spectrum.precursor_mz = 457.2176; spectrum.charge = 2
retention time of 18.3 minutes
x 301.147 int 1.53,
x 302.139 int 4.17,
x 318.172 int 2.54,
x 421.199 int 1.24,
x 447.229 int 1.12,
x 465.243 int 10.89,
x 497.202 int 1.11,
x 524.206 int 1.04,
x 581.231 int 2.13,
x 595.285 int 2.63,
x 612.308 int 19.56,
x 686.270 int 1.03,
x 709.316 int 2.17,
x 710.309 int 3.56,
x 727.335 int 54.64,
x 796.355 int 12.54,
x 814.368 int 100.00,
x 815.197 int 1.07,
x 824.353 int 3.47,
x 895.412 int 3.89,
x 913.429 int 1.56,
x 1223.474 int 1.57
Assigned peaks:
* 318.17 = y3
* 465.24 = y4
* 612.31 = y5
* 727.34 = y6
* 814.37 = y7
* 710.31 = b6
* 301.15 = y3-NH3
* 447.23 = y4-H2O
* 595.29 = y5-NH3
* 709.32 = y6-H2O
* 796.36 = y7-H2O
* 913.43 = p
* 497.20 = SDFF internal
* 524.21 = DFFN internal
Peptide: VSDFFNGK
ID confidence: very high
Elemental formula: C42H60N10O13
Calculated monoisotopic mass: 912.4341 Da
Precursor error: -14.7 ppm
Explained intensity: 92%
Cleavages seen: 6 of 7
Organism: Periconia digitata
Precursor neutral mass: 912.421 Da
Cleavage: one end was not made by the enzyme

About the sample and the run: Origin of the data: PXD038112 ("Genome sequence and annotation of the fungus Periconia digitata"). Source species: Periconia digitata. Recorded for this sample: strain: Y3 (CNCM I-4278); material: mycelium. Proteins were proteolysed with trypsin. The measurements were made on timsTOF Pro.